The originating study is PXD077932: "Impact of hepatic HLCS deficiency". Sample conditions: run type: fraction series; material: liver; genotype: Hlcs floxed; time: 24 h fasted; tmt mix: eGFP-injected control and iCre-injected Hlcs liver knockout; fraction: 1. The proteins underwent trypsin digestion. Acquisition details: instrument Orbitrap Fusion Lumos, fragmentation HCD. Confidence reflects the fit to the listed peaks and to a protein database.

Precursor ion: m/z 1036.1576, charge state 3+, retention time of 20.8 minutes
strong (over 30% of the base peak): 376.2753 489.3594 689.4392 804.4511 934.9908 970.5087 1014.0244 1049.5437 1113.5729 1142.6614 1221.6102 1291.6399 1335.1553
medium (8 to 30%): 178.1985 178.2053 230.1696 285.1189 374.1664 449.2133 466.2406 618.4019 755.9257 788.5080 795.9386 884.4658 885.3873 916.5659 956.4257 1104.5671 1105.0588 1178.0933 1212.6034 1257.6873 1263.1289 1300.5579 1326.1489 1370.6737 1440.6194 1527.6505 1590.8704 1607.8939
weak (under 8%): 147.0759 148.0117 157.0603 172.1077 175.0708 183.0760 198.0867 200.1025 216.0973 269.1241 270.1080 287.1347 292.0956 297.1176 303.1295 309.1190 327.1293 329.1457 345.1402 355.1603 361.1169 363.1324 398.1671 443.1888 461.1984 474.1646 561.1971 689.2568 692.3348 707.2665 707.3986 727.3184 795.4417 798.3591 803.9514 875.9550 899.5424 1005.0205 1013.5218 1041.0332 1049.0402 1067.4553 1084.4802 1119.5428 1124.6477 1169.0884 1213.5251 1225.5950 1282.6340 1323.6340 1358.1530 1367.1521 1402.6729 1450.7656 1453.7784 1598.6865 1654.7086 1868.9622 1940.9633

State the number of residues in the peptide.
Its length is 27 residues.

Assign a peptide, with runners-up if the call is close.
SSQASGM(+15.99)SEQASATC(+57.02)PPRDPEQVAELK(+229.16)
Certainty: 99%

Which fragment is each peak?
{"y12++": 804.4511, "y8+": 1142.6614, "y16++": 1014.0244, "y20++": 1221.6102, "y17++": 1049.5437, "y18++": 1113.5729, "y23-CH4SO++": 1335.1553, "y22-CH4SO++": 1291.6399, "y2+": 489.3594, "y1+": 376.2753, "y15++": 970.5087, "y14++": 934.9908, "y4+": 689.4392, "y19++": 1178.0933, "y13++": 884.4658, "cleaved tag": 230.1696, "y3+": 618.4019, "b3-H2O+": 285.1189, "y12-NH3++": 795.9386, "y24-CH4SO++": 1370.6737, "y18-NH3++": 1105.0588, "y5+": 788.5080, "y12+": 1607.8939, "y6+": 916.5659, "y11++": 755.9257, "y9+": 1257.6873, "y20-H2O++": 1212.6034, "b4+": 374.1664, "b25-H2O++": 1300.5579, "y12-NH3+": 1590.8704, "y18-H2O++": 1104.5671, "int. PPRD": 466.2406, "int. SQ": 216.0973, "int. SEQ-H2O": 327.1293, "b3+": 303.1295, "y16-H2O++": 1005.0205, "y19-H2O++": 1169.0884, "int. QA": 200.1025, "y23++": 1367.1521, "y12-H2O++": 795.4417, "y10++": 707.3986, "int. SGM(+15.99)": 292.0956, "a2+": 147.0759, "y23-H2O++": 1358.1530, "b2-H2O+": 157.0603, "y13-NH3++": 875.9550, "y24++": 1402.6729, "y8-H2O+": 1124.6477, "y14+": 1868.9622, "int. PPRDPE": 692.3348, "int. SQA": 287.1347, "int. ASGM(+15.99)": 363.1324, "int. SQA-H2O": 269.1241, "int. SQ-H2O": 198.0867, "b5-H2O+": 443.1888, "y22++": 1323.6340, "int. SEQ": 345.1402, "y17-NH3++": 1041.0332, "int. EQA": 329.1457, "b2+": 175.0708, "int. QA-CO": 172.1077, "int. PEQ": 355.1603, "y6-NH3+": 899.5424, "b5+": 461.1984}

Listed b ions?
b2, b3, b4 and b5.

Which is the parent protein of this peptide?
General vesicular transport factor p115 (Uso1, Q9Z1Z0), residues 765 to 791.

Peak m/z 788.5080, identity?
Peak m/z 788.5080 -> y5+: the last 5 residues (VAELK), charge 1+.